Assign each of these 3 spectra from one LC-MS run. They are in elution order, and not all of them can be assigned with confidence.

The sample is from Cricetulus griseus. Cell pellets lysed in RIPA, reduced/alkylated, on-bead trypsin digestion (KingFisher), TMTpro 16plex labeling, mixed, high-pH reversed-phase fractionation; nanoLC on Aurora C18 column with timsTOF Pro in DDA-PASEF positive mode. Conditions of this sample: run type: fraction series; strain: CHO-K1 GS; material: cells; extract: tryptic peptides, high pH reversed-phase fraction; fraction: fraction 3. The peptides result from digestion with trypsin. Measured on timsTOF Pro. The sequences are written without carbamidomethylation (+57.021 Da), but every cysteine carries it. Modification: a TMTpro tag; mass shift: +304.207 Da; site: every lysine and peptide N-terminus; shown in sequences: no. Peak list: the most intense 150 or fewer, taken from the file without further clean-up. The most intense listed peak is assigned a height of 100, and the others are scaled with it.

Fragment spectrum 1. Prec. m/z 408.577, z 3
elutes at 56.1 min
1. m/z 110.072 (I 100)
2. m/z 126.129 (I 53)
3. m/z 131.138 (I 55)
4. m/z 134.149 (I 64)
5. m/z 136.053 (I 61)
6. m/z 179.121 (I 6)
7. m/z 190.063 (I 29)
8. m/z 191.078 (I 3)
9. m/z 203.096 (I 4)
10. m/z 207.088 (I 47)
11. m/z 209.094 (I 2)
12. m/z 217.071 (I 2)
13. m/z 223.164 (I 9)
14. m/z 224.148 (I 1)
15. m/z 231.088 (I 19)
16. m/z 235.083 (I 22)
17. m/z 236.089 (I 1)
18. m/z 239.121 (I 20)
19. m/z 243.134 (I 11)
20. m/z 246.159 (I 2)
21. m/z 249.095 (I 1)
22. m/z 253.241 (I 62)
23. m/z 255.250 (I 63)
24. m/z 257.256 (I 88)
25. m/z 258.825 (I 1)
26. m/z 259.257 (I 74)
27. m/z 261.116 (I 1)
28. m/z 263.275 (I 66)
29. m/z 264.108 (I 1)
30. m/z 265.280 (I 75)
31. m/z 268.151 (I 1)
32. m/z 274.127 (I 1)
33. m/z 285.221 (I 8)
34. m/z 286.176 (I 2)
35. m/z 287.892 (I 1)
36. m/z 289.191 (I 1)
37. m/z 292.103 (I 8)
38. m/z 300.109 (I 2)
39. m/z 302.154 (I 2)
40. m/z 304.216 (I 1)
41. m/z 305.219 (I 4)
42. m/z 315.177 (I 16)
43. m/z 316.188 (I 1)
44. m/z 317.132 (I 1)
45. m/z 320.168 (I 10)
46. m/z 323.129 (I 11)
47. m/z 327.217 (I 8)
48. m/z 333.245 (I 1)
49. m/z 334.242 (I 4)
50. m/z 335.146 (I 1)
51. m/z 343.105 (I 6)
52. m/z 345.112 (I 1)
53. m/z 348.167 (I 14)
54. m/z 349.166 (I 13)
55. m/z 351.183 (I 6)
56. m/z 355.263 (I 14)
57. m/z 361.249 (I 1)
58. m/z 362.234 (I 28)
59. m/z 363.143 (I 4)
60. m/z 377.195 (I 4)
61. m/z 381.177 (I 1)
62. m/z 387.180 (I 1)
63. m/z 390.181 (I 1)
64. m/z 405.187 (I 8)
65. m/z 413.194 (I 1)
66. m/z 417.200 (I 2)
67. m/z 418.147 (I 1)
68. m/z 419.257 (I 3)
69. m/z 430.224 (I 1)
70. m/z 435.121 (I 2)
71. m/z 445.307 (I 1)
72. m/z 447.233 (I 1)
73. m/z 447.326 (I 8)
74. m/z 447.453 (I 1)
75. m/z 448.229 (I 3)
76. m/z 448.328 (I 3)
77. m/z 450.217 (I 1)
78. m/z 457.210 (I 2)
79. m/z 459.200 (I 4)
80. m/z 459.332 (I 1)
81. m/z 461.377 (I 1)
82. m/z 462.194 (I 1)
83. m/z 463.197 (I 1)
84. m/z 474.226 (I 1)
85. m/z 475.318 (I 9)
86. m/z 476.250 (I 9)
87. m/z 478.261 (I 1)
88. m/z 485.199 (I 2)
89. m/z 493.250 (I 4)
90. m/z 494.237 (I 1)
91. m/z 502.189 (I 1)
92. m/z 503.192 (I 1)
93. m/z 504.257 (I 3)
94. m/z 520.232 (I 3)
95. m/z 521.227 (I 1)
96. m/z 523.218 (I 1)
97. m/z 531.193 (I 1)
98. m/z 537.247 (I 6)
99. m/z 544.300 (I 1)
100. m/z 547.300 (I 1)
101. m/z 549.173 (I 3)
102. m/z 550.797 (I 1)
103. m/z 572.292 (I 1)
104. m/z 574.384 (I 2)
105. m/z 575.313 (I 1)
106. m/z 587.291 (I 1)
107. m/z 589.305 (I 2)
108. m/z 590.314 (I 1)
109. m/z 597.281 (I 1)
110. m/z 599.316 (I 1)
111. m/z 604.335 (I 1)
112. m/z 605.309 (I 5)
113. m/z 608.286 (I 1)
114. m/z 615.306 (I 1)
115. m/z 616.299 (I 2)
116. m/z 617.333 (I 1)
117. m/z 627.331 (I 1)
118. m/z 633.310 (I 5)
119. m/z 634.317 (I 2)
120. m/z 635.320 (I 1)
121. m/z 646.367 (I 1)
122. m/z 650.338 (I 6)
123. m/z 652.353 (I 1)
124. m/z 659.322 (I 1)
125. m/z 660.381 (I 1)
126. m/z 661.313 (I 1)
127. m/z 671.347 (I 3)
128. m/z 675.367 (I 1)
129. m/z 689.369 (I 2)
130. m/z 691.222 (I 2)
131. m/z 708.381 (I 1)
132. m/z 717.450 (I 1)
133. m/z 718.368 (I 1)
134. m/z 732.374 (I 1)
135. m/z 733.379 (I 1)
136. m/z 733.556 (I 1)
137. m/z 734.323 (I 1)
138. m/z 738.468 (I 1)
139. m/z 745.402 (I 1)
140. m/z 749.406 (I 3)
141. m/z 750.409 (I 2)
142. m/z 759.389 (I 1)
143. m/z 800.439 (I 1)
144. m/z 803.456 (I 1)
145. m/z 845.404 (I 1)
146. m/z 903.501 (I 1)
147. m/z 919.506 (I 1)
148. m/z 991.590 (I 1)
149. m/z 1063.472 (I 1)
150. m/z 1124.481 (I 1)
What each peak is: nothing assigned
Best match: unknown

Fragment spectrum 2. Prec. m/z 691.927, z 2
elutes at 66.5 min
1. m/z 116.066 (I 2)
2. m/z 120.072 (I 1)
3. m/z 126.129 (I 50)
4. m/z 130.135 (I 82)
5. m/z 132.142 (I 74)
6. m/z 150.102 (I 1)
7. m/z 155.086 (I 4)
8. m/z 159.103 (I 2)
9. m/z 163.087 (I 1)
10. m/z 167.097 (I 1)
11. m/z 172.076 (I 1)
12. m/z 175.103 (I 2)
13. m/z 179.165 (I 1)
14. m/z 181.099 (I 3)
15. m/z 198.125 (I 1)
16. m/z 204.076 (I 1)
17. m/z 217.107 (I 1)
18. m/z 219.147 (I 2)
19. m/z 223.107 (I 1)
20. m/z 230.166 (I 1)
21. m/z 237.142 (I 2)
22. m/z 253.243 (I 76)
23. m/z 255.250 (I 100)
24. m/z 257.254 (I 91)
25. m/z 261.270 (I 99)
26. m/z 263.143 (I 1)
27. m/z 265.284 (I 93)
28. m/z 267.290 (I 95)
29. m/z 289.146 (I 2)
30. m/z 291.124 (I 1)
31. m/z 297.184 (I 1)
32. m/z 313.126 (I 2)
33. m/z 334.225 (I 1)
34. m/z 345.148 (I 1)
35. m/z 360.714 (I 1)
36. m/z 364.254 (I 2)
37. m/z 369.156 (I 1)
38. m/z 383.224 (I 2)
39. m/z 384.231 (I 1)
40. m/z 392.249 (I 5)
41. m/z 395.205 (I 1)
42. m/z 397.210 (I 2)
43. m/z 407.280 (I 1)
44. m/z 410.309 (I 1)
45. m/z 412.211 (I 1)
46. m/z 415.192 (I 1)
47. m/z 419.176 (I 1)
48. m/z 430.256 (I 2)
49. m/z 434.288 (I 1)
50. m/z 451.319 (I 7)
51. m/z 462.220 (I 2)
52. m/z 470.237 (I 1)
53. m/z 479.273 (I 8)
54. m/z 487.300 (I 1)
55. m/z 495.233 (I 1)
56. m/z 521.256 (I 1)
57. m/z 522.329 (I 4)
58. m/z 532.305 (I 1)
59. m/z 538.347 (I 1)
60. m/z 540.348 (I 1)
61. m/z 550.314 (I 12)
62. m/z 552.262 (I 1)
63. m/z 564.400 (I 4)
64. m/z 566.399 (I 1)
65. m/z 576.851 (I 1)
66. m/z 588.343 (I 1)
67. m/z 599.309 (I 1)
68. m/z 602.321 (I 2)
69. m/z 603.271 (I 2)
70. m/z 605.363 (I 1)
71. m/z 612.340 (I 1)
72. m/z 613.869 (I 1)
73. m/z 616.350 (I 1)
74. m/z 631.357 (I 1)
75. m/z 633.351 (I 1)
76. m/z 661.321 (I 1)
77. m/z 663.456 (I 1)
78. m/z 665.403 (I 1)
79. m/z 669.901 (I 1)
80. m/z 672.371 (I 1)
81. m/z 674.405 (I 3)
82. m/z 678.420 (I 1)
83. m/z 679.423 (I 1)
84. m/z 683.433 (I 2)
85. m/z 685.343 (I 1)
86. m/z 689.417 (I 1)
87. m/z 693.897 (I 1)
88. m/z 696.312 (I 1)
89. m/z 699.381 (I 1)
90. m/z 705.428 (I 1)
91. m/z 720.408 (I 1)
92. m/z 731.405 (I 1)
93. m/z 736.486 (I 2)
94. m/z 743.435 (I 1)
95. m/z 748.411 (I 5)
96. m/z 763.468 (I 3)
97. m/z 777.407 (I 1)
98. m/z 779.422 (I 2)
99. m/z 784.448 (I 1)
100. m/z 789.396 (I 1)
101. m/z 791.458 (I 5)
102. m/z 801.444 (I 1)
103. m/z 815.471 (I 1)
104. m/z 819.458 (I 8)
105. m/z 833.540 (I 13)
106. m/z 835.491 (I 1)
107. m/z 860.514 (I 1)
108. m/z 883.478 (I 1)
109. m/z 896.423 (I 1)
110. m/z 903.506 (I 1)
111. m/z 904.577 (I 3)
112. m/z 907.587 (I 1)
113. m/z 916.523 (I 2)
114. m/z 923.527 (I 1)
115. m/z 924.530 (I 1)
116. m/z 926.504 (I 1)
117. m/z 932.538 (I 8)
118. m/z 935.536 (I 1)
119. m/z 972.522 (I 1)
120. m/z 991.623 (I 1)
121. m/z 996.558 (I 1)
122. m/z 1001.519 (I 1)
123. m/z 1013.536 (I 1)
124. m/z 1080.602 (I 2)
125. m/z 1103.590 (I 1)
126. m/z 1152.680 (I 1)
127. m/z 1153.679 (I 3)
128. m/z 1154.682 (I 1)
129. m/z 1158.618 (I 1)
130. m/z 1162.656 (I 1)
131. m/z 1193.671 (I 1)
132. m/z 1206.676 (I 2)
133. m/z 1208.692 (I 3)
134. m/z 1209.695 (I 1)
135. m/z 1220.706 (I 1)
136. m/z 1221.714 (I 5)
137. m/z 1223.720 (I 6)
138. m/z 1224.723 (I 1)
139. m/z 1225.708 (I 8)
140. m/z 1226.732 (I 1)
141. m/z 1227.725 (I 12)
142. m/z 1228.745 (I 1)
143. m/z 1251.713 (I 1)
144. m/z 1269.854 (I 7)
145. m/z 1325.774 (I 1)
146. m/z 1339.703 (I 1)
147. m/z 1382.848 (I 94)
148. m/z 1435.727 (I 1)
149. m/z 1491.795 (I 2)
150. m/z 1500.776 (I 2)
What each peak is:
  126.129 reporter ion
  130.135 reporter ion
  132.142 reporter ion
  364.254 a1
  392.249 b1
  434.288 y1-NH3
  451.319 y1
  479.273 b2
  487.300 y7-H2O²⁺
  522.329 a3
  532.305 b3-H2O
  550.314 b3
  564.400 y2
  736.486 y4
  748.411 b5
  791.458 a6
  801.444 b6-H2O
  819.458 b6
  833.540 y5
  904.577 y6
  932.538 b7
  991.623 y7
  1382.848 precursor
Best match: SSAPTAIK, probability 90%
Specificity: one end was not made by the enzyme

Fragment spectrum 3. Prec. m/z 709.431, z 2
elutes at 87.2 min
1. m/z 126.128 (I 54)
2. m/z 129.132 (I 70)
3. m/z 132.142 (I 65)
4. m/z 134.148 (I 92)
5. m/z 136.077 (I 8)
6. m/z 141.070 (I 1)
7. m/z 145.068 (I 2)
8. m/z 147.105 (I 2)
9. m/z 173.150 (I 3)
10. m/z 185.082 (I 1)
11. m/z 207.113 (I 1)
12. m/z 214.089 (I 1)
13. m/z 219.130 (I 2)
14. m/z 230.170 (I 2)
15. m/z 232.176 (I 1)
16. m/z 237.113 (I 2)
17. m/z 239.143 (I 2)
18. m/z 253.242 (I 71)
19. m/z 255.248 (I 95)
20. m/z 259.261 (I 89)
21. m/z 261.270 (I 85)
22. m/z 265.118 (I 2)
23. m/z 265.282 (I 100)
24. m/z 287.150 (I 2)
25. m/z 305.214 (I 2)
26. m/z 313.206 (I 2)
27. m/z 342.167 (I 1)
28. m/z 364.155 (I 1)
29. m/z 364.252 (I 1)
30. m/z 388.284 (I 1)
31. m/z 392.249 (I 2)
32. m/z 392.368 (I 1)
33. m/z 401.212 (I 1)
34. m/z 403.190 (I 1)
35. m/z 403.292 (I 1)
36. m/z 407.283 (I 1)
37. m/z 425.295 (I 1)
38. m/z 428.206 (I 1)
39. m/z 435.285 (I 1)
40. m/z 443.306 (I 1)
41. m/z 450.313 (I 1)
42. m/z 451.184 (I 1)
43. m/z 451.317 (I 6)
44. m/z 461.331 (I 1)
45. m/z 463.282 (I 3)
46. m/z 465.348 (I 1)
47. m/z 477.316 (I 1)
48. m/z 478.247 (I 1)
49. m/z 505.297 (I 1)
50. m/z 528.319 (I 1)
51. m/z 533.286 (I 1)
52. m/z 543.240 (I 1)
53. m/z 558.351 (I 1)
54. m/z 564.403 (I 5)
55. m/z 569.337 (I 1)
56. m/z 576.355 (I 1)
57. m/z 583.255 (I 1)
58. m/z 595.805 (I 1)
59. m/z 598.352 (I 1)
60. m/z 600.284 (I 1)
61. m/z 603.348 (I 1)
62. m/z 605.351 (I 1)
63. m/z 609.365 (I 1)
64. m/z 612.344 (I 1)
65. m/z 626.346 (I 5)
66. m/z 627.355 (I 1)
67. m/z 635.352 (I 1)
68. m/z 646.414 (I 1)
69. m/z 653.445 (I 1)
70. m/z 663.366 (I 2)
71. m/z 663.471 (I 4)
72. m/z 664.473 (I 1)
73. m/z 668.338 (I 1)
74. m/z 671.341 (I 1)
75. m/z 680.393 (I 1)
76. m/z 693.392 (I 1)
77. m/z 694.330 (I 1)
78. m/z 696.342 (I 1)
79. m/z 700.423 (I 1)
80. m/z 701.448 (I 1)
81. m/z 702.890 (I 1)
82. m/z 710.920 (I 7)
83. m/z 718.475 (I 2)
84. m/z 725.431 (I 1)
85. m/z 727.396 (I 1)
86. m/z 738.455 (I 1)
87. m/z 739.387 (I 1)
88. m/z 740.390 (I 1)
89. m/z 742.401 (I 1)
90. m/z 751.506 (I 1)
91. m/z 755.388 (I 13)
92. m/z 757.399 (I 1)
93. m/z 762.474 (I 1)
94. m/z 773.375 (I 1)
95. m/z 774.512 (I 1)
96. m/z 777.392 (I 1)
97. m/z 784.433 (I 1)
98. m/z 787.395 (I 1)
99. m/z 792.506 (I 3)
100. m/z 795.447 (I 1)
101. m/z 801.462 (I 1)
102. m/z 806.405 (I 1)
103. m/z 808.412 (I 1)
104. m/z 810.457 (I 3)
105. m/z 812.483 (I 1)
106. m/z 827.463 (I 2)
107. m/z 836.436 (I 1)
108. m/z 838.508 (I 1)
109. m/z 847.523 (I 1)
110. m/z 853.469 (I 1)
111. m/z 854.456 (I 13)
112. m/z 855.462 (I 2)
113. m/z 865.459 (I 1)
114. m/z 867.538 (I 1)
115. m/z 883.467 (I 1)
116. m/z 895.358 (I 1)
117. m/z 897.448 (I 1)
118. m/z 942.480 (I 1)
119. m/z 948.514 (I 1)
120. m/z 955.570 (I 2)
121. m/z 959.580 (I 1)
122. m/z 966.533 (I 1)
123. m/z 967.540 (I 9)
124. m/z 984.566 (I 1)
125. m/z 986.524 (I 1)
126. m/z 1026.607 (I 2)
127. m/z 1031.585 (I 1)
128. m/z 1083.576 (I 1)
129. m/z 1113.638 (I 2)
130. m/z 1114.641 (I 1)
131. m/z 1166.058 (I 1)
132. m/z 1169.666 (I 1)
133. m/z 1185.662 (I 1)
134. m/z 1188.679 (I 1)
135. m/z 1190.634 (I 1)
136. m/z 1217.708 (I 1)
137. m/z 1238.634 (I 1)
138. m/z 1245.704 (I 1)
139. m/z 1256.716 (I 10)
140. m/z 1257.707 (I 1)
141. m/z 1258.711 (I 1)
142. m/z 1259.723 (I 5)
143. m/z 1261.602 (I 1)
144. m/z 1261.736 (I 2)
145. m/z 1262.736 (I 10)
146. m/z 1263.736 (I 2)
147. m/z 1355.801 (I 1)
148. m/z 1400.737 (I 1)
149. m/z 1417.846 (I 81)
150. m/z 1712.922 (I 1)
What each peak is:
  126.128 reporter ion
  129.132 reporter ion
  132.142 reporter ion
  134.148 reporter ion
  136.077 immonium Y
  305.214 cleaved tag
  364.252 a1
  392.249 b1
  435.285 a2
  451.317 y1
  463.282 b2
  505.297 y6-NH3²⁺
  564.403 y2
  598.352 a3
  626.346 b3
  627.355 b3 M+1
  663.471 y3
  664.473 y3 M+1
  700.423 precursor-H2O²⁺
  727.396 a4
  755.388 b4
  792.506 y4
  854.456 b5
  855.462 b5 M+1
  955.570 y5
  967.540 b6
  1026.607 y6
  1417.846 precursor
Best match: SAYEVIK, probability 90%
Specificity: one end was not made by the enzyme